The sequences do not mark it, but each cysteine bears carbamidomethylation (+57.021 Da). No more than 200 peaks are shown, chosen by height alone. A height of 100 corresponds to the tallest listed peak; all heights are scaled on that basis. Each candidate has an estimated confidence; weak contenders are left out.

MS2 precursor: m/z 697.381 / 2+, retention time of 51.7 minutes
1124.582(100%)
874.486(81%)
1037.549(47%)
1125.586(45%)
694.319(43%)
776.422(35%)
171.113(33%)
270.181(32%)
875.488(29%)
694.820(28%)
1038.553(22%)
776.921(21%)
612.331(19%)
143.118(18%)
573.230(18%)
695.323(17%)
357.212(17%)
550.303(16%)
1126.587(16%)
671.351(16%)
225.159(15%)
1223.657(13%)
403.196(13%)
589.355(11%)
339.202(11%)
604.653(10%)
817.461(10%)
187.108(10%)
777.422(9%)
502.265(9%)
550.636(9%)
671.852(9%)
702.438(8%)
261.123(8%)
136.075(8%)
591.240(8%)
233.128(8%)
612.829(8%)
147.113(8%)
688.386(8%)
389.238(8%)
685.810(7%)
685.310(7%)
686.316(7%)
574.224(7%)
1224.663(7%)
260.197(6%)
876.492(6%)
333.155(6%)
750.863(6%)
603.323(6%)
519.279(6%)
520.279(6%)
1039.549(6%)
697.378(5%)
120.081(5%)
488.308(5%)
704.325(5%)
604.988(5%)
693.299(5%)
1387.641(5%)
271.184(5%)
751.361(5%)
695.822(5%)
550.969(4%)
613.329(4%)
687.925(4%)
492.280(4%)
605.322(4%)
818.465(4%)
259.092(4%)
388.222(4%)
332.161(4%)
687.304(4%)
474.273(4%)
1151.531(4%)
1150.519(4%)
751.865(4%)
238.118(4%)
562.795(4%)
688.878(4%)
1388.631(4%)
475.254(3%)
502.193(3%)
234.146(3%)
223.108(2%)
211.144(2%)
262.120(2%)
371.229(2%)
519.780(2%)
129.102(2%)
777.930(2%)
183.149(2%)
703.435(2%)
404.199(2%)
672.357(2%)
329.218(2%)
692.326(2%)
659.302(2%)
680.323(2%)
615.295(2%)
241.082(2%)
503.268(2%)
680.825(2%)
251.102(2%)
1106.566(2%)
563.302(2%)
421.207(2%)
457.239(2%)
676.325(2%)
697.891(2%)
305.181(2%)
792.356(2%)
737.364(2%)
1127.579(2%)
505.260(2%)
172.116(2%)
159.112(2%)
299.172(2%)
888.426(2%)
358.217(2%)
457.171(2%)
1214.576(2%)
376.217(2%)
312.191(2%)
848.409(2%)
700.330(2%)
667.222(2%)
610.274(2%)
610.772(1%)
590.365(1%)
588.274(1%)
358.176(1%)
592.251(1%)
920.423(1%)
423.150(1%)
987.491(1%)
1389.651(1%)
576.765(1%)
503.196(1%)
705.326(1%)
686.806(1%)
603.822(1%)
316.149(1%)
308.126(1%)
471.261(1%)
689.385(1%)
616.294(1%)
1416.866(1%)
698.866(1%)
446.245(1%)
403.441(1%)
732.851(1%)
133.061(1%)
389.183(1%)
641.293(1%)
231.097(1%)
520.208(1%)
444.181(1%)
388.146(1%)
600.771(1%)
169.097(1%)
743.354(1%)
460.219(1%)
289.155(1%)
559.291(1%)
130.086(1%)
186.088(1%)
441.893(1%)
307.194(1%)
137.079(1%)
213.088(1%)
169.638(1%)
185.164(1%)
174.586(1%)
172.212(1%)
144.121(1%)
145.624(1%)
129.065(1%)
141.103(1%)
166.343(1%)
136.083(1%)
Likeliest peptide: GLVSYGDITVELK
Certainty: high
PTMs: none; Theoretical neutral mass: 1392.7500 Da; Intensity explained: 55%; Backbone bonds with an ion: 11 of 12; Protein match: Receptor-type tyrosine-protein phosphatase alpha (PTPRA, P18433); Protein positions: 651-663; Taxon: Homo sapiens; Measured neutral mass: 1392.747 Da; Order taken from the database: G1-L2
Annotation: 129.102 (y1-18), 130.086 (y1-17), 136.075 (imm. Y), 137.079 (imm. Y+i), 143.118 (a2), 144.121 (a2+i), 147.113 (y1), 159.112 (internal-VS-28), 169.097 (internal-VS-18), 171.113 (b2), 172.116 (b2+i), 187.108 (internal-VS), 223.108 (internal-SY-28), 251.102 (internal-SY), 260.197 (y2), 270.181 (b3), 271.184 (b3+i), 308.126 (internal-SYG), 329.218 (a4), 339.202 (b4-18), 357.212 (b4), 358.217 (b4+i), 371.229 (y3-18), 389.238 (y3), 423.150 (internal-SYGD), 488.308 (y4), 502.265 (b5-18), 503.268 (b5-18+i), 519.279 (y9^2), 519.780 (y9^2+i), 559.291 (b6-18), 562.795 (y10^2), 563.302 (y10^2+i), 589.355 (y5), 603.323 (y11-18^2), 603.822 (y11-18^2+i), 612.331 (y11^2), 612.829 (y11^2+i), 613.329 (y11^2+2i), 692.326 (b7), 697.378 (precursor^2), 702.438 (y6), 703.435 (y6+i), 817.461 (y7), 818.465 (y7+i), 874.486 (y8), 875.488 (y8+i), 876.492 (y8+2i), 1037.549 (y9), 1038.553 (y9+i), 1039.549 (y9+2i), 1106.566 (y10-18), 1124.582 (y10), 1125.586 (y10+i), 1126.587 (y10+2i), 1223.657 (y11), 1224.663 (y11+i)

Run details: The specimen is from Homo sapiens. Fragmented by HCD.